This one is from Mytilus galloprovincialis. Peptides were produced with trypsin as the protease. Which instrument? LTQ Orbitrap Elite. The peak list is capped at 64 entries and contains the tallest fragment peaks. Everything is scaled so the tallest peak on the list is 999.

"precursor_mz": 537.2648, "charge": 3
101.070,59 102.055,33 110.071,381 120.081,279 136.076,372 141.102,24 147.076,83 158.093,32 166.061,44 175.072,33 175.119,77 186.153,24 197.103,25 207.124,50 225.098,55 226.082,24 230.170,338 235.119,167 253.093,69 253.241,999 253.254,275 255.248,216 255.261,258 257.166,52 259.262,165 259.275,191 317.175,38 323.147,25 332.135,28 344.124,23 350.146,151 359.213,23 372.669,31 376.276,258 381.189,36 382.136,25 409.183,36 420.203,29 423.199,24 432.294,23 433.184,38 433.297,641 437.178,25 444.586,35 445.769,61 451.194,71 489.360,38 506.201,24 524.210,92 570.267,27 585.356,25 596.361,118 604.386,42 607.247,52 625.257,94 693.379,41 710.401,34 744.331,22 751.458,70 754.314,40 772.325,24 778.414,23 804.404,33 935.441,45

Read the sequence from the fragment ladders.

Precursor m/z = 537.2648, charge = 3+, neutral mass = 1608.773 Da.

The y ladder begins at 19.018 (water plus a proton) and is read from the C-terminus:
y1 376.276: +357.258 = K(+229.16)
y2 433.297: +57.021 = G
y3 596.361: +163.064 = Y
y4 710.401: +114.040 = N
From the final y ion to the whole peptide (MH+): 899.38 = an unread stretch

The b series goes from the N-terminus, and its starting value is a proton (1.007):
b2 175.072: +174.065 = tentatively S + S
b4 409.183: +234.111 = tentatively A + Y, or F + S, or H + P, order unknown
b5 524.210: +115.027 = D
b6 625.257: +101.047 = T
b7 772.325: +147.068 = F

The complement of y 710.401 lies 128.06 from b 772.325: Q

Result: <174.065><234.111>DTFQNYGK(+229.16), incomplete where a mass is shown.

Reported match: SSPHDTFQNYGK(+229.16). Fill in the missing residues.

The gap of 174.065 is SS, calculated 174.064.
The gap of 234.111 is PH, calculated 234.112.
The whole peptide comes to 1608.774 Da, against 1608.773 measured.

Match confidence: 99%
Fragment assignments: y1 +K(+229.16) = 376.276, y2 +G = 433.297, y3 +Y = 596.361, y4 +N = 710.401, b2 +SS = 175.072, b4 +PH = 409.183, b5 +D = 524.210, b6 +T = 625.257, b7 +F = 772.325, y4-NH3 = 693.379, b5-H2O = 506.201, b6-H2O = 607.247, b7-H2O = 754.314, a2 = 147.076, a4 = 381.189, a7 = 744.331, internal-PHD = 350.146, internal-SPHD = 437.178, internal-PHDT = 451.194, immonium Q = 101.070, immonium H = 110.071, immonium F = 120.081, immonium Y = 136.076, tag ion = 230.170